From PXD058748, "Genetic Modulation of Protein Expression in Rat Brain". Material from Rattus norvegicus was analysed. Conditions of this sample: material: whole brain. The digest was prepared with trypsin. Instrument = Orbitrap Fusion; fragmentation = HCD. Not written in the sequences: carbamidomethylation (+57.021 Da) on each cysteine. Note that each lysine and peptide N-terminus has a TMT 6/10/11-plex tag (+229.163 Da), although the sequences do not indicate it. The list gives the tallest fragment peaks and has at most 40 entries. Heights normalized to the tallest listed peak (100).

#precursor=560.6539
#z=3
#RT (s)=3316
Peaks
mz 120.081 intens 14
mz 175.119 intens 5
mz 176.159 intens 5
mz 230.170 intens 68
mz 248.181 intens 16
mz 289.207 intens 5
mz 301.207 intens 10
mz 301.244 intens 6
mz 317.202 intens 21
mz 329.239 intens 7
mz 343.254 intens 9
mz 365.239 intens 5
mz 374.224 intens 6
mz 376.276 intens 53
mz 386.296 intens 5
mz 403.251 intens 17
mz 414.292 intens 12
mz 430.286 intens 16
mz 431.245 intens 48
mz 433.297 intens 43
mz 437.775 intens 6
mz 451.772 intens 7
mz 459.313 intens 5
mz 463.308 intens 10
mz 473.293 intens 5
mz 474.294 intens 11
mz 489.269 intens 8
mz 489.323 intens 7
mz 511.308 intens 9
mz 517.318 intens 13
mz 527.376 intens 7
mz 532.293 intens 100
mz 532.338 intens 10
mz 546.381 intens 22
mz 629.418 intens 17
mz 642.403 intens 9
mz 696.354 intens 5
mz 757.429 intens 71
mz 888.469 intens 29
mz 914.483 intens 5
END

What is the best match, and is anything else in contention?
AILDDMVM(+15.99)LGK
ID confidence: 98%
Runners-up: none in contention

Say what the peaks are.
230.17 -> cleaved tag | 301.21 -> b1 | 376.28 -> y1 | 386.30 -> a2 | 414.29 -> b2 | 433.30 -> y2 | 527.38 -> b3 | 546.38 -> y3 | 629.42 -> y4-CH4SO | 642.40 -> b4 | 757.43 -> b5 | 888.47 -> b6

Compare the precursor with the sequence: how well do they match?
Referenced to the computed m/z of 560.6541, the error is -0.3 ppm.

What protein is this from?
Long-chain-fatty-acid--CoA ligase 6 (Acsl6, P33124), residues 633 to 643.

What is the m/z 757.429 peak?
The peak at m/z 757.429 is b5: the first 5 residues (AILDD), charge 1+.

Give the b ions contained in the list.
b1, b2, b3, b4, b5 and b6.